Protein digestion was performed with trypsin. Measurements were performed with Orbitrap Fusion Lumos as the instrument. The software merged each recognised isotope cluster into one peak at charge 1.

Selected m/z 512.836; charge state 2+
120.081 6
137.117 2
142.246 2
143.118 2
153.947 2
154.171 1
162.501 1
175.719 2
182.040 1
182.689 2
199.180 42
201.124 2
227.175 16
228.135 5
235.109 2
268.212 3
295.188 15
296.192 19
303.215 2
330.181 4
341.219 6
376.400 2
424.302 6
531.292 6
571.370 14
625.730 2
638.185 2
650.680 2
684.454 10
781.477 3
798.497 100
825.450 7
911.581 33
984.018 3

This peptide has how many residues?
It contains 9 residues.

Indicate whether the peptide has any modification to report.
Yes, the peptide bears a heavy SILAC label on K9.

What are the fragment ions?
ion	m/z
y7	798.50
a2	199.18
y8	911.58
b2	227.18
y5	571.37
y6	684.45
b3	341.22
y4	424.30
imm(F)	120.08
int LN	228.14
y2	268.21
y7-NH3	781.48
y1-H2O	137.12

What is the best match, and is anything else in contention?
1. ILNIFGVIK[Label:13C(6)15N(2)] (99%)

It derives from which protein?
Transferrin receptor protein 1 (TFRC, P02786), residues 386 to 394.

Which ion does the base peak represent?
m/z: 798.497 | Ion: y7 | Description: the last 7 residues (NIFGVIK), charge 1+